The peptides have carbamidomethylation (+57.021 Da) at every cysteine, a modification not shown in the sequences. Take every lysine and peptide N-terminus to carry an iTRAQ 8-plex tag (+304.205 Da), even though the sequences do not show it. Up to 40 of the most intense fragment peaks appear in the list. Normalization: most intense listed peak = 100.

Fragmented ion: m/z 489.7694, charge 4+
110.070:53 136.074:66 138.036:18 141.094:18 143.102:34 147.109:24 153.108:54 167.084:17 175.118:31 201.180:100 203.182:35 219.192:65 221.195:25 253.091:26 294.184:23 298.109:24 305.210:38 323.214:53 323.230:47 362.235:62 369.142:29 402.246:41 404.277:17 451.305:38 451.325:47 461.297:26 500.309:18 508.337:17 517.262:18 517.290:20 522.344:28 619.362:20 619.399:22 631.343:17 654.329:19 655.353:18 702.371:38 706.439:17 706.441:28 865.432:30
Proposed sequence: GPN[Deamidated]GAYLNVEQGK
Chance of being right: 0.95
Mods: deamidation on N3; Calculated monoisotopic mass: 1955.0574 Da; Mass error: -4.5 ppm; Intensity explained: 22%; Cleavages seen: 6 of 12; Protein match: L-ascorbate oxidase (Ahy_A08g037718, A0A445BRK8); Position in protein: 205-217; Observed mass: 1955.048 Da; Stretches of unproven order: P2-G4, L7-Q11
Annotation: 136.074 [immonium Y]; 362.235 [b1]; 451.325 [y1]; 508.337 [y2]; 619.362 [y3-NH3]; 631.343 [b4]; 702.371 [b5]; 865.432 [b6]

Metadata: Derived from Arachis hypogaea. Recorded for this sample: run type: fraction series; material: shell; extract: high-pH reversed-phase peptide fraction; itraq channels: mixed treatment conditions. Digest: trypsin. Acquisition instrument: TripleTOF 5600.